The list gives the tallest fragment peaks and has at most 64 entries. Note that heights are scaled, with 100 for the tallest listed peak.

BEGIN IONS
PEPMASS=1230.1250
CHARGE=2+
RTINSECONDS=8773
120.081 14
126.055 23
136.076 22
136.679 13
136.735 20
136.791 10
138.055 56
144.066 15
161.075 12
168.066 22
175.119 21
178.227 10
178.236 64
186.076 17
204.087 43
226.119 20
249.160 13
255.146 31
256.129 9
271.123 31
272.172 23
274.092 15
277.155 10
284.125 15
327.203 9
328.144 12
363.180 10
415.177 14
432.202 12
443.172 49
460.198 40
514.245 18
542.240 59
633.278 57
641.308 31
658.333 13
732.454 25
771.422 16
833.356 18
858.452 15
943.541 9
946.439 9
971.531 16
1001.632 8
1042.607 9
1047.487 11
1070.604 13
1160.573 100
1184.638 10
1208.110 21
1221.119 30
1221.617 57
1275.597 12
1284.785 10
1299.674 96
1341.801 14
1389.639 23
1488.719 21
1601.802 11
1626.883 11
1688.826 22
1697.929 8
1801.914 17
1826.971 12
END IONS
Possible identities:
#1 [Carbamidomethyl]-MRDVVLSIVNDLTIAESNC[Carbamidomethyl]PR [leaning]
Neutral mass: 2458.235 Da
Fragment matches:
161.075	a1
175.119	y1
255.146	y2-17
272.172	y2
327.203	int(IVN)
328.144	b2-17
415.177	y3-17
432.202	y3
443.172	b3-17
460.198	b3
542.240	b4-17
633.278	y5
641.308	b5-17
658.333	b5
771.422	b6
833.356	y7
858.452	b7
943.541	a8
946.439	y8
971.531	b8
1042.607	a9
1047.487	y9
1070.604	b9
1160.573	y10
1184.638	b10
1221.119	precursor-18(2+)
1221.617	precursor-17(2+)
1275.597	y11
1299.674	b11
1389.639	y12
1488.719	y13
1601.802	y14
1626.883	b14
1688.826	y15
1697.929	b15
1801.914	y16
1826.971	b16

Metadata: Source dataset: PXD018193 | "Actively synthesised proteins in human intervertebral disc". Species: Homo sapiens. Sample details: material: nucleus pulposus; clinical group: adolescent idiopathic scoliosis (young, non-degenerated); treatment: ex vivo explant culture with heavy arginine and lysine in hypoxia (1% oxygen); time: 7 days; medium: arginine- and lysine-free alpha-MEM with 10% dialysed FBS, Arg6 and Lys4. Protease used: trypsin. Instrument: Orbitrap Fusion Lumos, HCD.